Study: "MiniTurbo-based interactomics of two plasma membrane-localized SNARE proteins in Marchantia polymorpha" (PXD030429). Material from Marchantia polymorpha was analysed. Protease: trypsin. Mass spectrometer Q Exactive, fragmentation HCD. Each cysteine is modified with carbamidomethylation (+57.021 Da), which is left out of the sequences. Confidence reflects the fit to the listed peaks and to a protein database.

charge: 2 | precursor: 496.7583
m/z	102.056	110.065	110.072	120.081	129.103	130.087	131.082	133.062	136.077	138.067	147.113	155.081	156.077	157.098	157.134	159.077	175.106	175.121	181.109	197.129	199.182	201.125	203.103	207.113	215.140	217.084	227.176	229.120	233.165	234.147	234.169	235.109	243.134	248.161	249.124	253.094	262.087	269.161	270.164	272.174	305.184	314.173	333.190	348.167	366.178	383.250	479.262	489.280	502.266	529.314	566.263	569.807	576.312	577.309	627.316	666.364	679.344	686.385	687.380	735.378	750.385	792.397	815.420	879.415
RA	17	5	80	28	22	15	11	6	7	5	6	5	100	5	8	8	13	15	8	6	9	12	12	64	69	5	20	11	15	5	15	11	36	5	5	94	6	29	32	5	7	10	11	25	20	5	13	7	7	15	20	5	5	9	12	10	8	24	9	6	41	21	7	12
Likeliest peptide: LEAINM[Oxidation]ASK (99%)
Modified residues: oxidation on M6
Calculated mass: 991.5008 Da
Bond coverage: 6 of 8
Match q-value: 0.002
Protein match: ATP synthase epsilon chain, chloroplastic (atpE, P06285)
Order taken from the database: L1-E2, N5-M6
Fragment ions:
102.056: immonium E
129.103: y1-H2O
130.087: y1-NH3
147.113: y1
215.140: a2
234.147: y2
243.134: b2
305.184: y3
314.173: b3
502.266: y5-CH4SO
566.263: y5
679.344: y6
686.385: y7-CH4SO
750.385: y7